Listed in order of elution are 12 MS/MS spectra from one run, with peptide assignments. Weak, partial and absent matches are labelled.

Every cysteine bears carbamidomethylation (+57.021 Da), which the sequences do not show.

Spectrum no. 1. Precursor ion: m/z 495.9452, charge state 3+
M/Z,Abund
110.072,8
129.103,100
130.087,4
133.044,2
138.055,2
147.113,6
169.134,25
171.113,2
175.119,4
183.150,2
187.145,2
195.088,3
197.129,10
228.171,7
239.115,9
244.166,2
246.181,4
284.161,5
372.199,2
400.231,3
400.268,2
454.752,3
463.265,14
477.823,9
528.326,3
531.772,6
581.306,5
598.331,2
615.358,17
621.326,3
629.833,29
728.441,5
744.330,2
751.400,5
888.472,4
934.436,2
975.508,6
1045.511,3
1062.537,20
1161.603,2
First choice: VKPVSSCISQRPK
Match confidence: 99%
Competing matches: nothing close
Species: Sparus aurata
Peaks accounted for:
129.10,y1-H2O
629.83,y11 2+
1062.54,y9
615.36,y5
228.17,b2
531.77,y9 2+
147.11,y1
975.51,y8
728.44,y6
581.31,y10 2+
284.16,internal PVS
888.47,y7
130.09,y1-NH3
528.33,y4
1045.51,y9-NH3
244.17,y2
598.33,y5-NH3
372.20,internal SQR
1161.60,y10
133.04,immonium C(cam)
400.27,y3

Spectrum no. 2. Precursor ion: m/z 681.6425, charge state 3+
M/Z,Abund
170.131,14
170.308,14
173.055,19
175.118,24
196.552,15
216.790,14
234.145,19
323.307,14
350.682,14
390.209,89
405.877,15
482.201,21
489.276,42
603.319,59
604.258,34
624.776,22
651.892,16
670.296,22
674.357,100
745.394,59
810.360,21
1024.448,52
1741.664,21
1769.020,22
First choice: DATGHPMVSGANCAANVGSAR
Match confidence: 90%
Competing matches: nothing close
Species: Sparus aurata
Peaks accounted for:
674.36,y7
390.21,y4
603.32,y6
745.39,y8
1024.45,b11
489.28,y5
175.12,y1
482.20,b5

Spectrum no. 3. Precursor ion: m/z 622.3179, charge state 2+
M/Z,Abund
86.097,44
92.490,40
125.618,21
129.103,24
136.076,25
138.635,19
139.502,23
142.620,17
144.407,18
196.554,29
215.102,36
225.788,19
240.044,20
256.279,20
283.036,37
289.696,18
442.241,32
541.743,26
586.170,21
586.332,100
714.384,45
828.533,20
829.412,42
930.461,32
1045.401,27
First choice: VDVTDQPGLSGR
Match confidence: 90%
Competing matches: nothing close
Species: Sparus aurata
Peaks accounted for:
586.33,y6
714.38,y7
86.10,immonium L/I
829.41,y8
215.10,b2
930.46,y9

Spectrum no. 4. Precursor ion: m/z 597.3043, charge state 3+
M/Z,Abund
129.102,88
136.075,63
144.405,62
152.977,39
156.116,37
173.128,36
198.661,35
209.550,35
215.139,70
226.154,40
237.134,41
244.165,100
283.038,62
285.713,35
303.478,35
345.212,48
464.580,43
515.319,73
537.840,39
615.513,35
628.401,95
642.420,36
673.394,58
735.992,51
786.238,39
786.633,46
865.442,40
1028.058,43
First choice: EKEDPQNGTYIGLTPK
Match confidence: 90%
Competing matches: nothing close
Species: Sparus aurata
Peaks accounted for:
244.17,y2
628.40,y6
129.10,y1-H2O
515.32,y5
136.08,immonium Y
345.21,y3
226.15,y2-H2O

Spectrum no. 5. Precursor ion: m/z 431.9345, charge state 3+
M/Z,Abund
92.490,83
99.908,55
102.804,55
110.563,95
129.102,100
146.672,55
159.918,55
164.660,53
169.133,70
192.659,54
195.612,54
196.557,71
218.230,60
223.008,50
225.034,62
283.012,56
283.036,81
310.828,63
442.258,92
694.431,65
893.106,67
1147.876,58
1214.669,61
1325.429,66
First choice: KEQGLVAKVPPK
Match confidence: 60%
Competing matches: nothing close
Peaks accounted for:
129.10,y1-H2O

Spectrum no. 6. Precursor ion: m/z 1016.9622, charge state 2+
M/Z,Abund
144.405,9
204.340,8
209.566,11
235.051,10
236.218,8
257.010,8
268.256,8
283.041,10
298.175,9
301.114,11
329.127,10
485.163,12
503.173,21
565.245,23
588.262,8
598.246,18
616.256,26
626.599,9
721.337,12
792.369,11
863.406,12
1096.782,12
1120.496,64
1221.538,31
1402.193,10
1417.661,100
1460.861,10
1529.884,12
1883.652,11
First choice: GDQSDIPVTPCAAGVSESDK
Match confidence: 90%
Competing matches: nothing close
Species: Sparus aurata
Peaks accounted for:
1417.66,y14
1120.50,y11
1221.54,y12
616.26,b6
565.25,y5
503.17,b5
598.25,b6-H2O
863.41,y9
721.34,y7
485.16,b5-H2O
792.37,y8
301.11,b3
329.13,internal PCA
298.18,internal PVT
588.26,a6

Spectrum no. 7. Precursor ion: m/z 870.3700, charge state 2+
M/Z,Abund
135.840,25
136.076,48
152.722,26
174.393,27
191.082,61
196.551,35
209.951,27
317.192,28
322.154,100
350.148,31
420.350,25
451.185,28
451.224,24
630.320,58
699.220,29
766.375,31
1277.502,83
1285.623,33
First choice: YWLGCEGEDTPDAAR
Match confidence: 90%
Competing matches: nothing close
Species: Sparus aurata
Peaks accounted for:
322.15,a2
1277.50,y12
630.32,y6
136.08,immonium Y
350.15,b2
317.19,y3

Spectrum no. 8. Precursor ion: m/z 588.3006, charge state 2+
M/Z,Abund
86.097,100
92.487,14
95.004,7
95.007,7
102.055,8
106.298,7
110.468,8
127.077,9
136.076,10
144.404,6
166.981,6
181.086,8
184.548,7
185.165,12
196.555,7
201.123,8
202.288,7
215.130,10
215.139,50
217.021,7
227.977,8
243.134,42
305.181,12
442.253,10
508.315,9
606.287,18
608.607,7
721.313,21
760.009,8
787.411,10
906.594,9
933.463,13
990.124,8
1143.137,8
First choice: IELVDWDGTK
Match confidence: 90%
Competing matches: nothing close
Species: Sparus aurata
Peaks accounted for:
86.10,immonium L/I
215.14,a2
243.13,b2
721.31,y6
606.29,y5
933.46,y8
305.18,y3
102.06,immonium E

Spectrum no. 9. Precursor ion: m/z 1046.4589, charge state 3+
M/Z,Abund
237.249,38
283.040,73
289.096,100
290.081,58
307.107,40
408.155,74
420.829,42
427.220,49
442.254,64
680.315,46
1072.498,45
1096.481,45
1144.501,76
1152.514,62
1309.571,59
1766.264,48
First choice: IPDCFEHPGATEYNFHSTSLPSEITQC
Match confidence: 60%
Competing matches: nothing close
Peaks accounted for:
289.10,y2-H2O
408.16,y3
1152.51,b20 2+
290.08,y2-NH3
427.22,internal LPSE
680.32,y12 2+
307.11,y2

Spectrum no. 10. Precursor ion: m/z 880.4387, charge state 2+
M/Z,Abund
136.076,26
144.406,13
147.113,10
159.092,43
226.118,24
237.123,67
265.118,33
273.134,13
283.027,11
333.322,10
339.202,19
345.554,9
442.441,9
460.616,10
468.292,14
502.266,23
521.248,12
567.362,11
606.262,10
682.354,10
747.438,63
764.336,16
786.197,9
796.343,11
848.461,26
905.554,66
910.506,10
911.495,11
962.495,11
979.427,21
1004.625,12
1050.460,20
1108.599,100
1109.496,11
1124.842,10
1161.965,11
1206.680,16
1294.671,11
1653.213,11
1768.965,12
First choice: TYSNWPTYPQLYVK
Match confidence: 90%
Competing matches: nothing close
Species: Sparus aurata
Peaks accounted for:
1108.60,y9
237.12,a2
747.44,y6
159.09,immonium W
265.12,b2
136.08,immonium Y
226.12,internal PQ
502.27,internal YPQL
339.20,internal PQL
1294.67,y10
910.51,y7
147.11,y1

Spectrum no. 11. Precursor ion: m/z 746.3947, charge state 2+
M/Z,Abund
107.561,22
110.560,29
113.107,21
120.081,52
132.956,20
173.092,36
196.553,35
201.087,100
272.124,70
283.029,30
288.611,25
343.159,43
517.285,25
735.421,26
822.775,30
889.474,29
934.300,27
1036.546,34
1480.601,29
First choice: AEAALFELSQWVK
Match confidence: 90%
Competing matches: nothing close
Species: Sparus aurata
Peaks accounted for:
201.09,b2
272.12,b3
120.08,immonium F
343.16,b4
173.09,a2
1036.55,y8
889.47,y7

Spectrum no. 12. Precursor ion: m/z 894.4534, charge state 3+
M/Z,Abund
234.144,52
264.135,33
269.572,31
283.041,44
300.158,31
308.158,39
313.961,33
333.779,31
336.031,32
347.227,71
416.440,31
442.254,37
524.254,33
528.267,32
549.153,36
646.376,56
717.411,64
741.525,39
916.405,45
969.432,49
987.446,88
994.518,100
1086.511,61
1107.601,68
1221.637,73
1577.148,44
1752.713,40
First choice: QAVVEEMEAVFVQNLNYAADILSK
Match confidence: 90%
Competing matches: nothing close
Species: Sparus aurata
Peaks accounted for:
994.52,y9
987.45,b9
1221.64,y11
347.23,y3
1107.60,y10
717.41,y7
1086.51,b10
646.38,y6
234.14,y2
969.43,b9-H2O
916.41,b8

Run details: The sample analysed here came from Sparus aurata. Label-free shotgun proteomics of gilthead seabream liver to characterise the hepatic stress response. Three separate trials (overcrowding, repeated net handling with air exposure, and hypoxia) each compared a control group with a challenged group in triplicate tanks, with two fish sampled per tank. The peptides result from digestion with trypsin. Mass spectrometer: Q Exactive.